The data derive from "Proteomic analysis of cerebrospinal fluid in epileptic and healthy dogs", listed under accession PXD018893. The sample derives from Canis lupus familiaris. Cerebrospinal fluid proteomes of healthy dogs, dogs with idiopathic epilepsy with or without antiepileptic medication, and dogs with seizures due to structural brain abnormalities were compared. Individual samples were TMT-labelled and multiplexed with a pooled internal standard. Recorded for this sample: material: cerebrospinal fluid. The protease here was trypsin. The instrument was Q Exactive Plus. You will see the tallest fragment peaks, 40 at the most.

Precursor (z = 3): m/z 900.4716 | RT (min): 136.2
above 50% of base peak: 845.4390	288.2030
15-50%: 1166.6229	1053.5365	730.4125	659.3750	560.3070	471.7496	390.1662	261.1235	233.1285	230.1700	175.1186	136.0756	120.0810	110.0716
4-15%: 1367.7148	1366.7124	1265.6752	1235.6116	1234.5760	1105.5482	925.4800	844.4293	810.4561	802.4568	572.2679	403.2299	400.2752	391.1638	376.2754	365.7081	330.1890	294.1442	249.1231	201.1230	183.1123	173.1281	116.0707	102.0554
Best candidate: (+229.16)-GIC(+57.02)VADPYEVTVLQDFFIDLR
Match confidence: 99%
Runners-up: none in contention
Formula: C121[13C]4H192N27[15N]O36S
Monoisotopic mass: 2698.3879 Da
Precursor mass error: +1.9 ppm
Explained intensity: 78%
Bond coverage: 13 of 20
Source protein: Complement C3 (C3, A0A8C0NYP3)
Location: 864-884
Measured neutral mass: 2698.393 Da
Annotation: 845.4390 [b6+], 288.2030 [y2+], 390.1662 [PYE internal], 120.0810 [immonium F], 233.1285 [PY-CO internal], 136.0756 [immonium Y], 1166.6229 [y9+], 175.1186 [y1+], 230.1700 [tag ion], 730.4125 [b5+], 1053.5365 [y8+], 261.1235 [PY internal], 560.3070 [b3+], 659.3750 [b4+], 810.4561 [y6+], 925.4800 [y7+], 201.1230 [VT internal], 1105.5482 [b8+], 391.1638 [QDF internal], 183.1123 [VT-H2O internal], 403.2299 [y3+], 102.0554 [immonium E], 173.1281 [VT-CO internal], 400.2752 [b2+]